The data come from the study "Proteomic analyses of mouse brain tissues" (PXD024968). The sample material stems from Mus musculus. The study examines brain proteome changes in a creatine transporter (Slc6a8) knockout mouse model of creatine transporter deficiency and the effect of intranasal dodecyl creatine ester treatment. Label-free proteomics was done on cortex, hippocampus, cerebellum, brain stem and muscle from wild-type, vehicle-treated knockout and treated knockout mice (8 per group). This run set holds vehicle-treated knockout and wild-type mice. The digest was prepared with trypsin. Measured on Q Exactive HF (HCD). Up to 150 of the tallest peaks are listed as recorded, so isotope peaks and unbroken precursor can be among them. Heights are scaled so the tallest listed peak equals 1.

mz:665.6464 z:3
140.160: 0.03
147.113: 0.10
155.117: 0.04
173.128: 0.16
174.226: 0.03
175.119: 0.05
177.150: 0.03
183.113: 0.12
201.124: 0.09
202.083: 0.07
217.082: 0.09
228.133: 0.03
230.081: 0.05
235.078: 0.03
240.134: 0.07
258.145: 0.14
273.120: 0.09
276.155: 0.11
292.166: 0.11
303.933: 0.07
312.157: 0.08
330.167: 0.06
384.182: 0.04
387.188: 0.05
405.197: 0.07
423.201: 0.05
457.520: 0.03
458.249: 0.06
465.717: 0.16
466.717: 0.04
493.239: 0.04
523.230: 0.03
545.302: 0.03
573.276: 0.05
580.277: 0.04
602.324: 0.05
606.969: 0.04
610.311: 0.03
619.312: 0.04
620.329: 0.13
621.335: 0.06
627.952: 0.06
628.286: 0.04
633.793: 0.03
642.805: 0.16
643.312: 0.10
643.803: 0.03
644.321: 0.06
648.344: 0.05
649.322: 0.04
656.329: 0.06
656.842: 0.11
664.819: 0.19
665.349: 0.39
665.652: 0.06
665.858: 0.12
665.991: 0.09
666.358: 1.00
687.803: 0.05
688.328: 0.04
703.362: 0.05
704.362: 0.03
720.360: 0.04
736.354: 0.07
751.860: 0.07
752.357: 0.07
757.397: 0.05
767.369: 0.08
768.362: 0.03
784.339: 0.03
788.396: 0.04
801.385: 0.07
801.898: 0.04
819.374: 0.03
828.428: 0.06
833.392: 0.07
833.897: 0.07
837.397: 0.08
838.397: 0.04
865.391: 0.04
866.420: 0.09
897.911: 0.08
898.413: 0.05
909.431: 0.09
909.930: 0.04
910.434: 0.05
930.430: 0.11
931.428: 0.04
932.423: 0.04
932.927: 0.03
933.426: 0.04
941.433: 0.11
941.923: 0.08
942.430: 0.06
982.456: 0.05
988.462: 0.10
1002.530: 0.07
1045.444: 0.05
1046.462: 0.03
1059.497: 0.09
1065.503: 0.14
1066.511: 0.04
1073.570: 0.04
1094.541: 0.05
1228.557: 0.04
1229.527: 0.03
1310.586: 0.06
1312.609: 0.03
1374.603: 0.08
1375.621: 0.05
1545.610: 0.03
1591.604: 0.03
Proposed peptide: LSEYKSELDYM(ox)SKEEK
Estimated confidence: near certain
PTMs: oxidation on M11
Molecular formula: C86H135N19O33S
Calculated mass: 1993.9190 Da
Mass error: -0.8 ppm
Explained intensity: 43%
Cleavages seen: 13 of 15
Source protein: Titin (Ttn, A2ASS6)
Order taken from the database: S6-E7, S12-K13
Interpreted peaks: y7++ 465.717, a2 173.128, b9 1065.503, y2-H2O 258.145, y5 620.329, b2-H2O 183.113, internal YK 292.166, y2 276.155, y15++ 941.433, y7 930.430, y1 147.113, precursor+++ M+1 665.991, b2 201.124, y15-CH4SO++ 909.431, internal SE 217.082, y14++ 897.911, b3-H2O 312.157, b7 837.397, y11 1374.603, y6 767.369, y13++ 833.392, y12++ 751.860, y12++ M+1 752.357, y3 405.197, y13-CH4SO++ 801.385, y13++ M+1 833.897, y5 M+1 621.335, precursor+++ 665.652, y15+++ 627.952, b3 330.167, y8 1045.444, y15-CH4SO++ M+2 910.434, y9-CH4SO 1094.541, y3-H2O 387.188, y14++ M+1 898.413, y11++ 687.803, y6-CH4SO 703.362, y5-H2O 602.324, b9 M+1 1066.511, y15-CH4SO++ M+1 909.930, y7 M+1 931.428, y15+++ M+1 628.286, b10 1228.557, b7 M+1 838.397, y6++ 384.182, b4 493.239, b7-H2O 819.374, y8++ 523.230, y6-CH4SO M+1 704.362